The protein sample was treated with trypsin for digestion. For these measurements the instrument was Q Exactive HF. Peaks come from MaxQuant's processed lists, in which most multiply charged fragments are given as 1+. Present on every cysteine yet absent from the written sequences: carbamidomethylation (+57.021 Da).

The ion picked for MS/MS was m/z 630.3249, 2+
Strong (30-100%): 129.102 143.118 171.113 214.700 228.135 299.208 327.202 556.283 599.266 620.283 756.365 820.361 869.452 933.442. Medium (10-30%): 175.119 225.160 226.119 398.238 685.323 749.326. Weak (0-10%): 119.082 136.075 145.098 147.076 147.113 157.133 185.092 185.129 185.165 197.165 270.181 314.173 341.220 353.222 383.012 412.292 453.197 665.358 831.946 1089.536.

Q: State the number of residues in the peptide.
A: Residue count: 13.

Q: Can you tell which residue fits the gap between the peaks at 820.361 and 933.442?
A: The gap amounts to 113.081; the matching residue is leucine or isoleucine (L/I) at residue mass 113.084.

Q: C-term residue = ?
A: That is arginine (R).

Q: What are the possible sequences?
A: GIGVIAEPGGSM[+15.9949]R
How sure: 0.98

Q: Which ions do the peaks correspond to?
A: 175.119 y(1) | 620.283 y(6) | 749.326 y(7) | 820.361 y(8) | 933.442 y(9) | 1089.536 y(11) | 171.113 b(2) | 228.135 b(3) | 327.202 b(4) | 556.283 y(6)-CH4SO | 685.323 y(7)-CH4SO | 756.365 y(8)-CH4SO | 869.452 y(9)-CH4SO | 143.118 a(2) | 299.208 a(4) | 157.133 internal-IA-CO | 185.129 internal-IA | 270.181 internal-IGV | 314.173 internal-IAE | 341.220 internal-GVIA

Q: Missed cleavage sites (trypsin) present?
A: No.

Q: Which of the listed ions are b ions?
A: b2, b3 and b4.

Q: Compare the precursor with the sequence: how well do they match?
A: +1.0 ppm, based on a calculated m/z of 630.3243.